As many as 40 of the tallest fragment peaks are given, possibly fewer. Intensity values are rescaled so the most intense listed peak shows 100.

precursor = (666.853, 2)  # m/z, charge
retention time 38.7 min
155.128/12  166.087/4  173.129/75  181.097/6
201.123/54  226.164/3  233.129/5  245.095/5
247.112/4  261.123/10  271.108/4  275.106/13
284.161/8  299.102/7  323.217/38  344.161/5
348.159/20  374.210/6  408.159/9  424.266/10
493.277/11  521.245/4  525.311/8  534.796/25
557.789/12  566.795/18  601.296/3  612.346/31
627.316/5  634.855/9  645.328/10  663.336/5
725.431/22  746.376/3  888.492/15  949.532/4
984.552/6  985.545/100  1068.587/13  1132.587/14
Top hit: TVM[Oxidation]PYISTTPAK[Label:13C(6)15N(2)]
Est. probability: 99%
PTMs: oxidation on M3 and a heavy SILAC label on K12
Monoisotopic mass: 1331.6886 Da
Explained intensity: 88%
From protein: Integrin beta-1 (ITGB1, P05556)
Residues the ladder does not order: T1-V2
Explained peaks: y1 +K[Label:13C(6)15N(2)] = 155.128, y2 +A = 226.164, y3 +P = 323.217, y4 +T = 424.266, y5 +T = 525.311, y6 +S = 612.346, y7 +I = 725.431, y8 +Y = 888.492, y9 +P = 985.545, y9(2+) = 493.277, y10 +M[Oxidation] = 1132.587, y10(2+) = 566.795, b2 +TV = 201.123, b3 +M[Oxidation] = 348.159, y10-CH4SO = 1068.587, y10-CH4SO(2+) = 534.796, y10-H2O(2+) = 557.789, b3-CH4SO = 284.161, a2 = 173.129, p-CH4SO(2+) = 634.855, int. PY-CO = 233.129, int. M[Oxidation]P = 245.095, int. VM[Oxidation] = 247.112, int. PY = 261.123, int. PYI = 374.210, int. M[Oxidation]PY = 408.159, int. M[Oxidation]PYI = 521.245, int. PYISTT = 663.336

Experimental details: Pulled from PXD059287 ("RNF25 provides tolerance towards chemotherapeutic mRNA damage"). This sample is of Homo sapiens origin. Sample conditions: strain: HAP1; material: cells; dose: 5 µM; time: 4 hours; extract: diGly (ubiquitin remnant) peptide enrichment. The peptides result from digestion with trypsin. The mass spectrometer used was Q Exactive Plus, with HCD as the fragmentation method.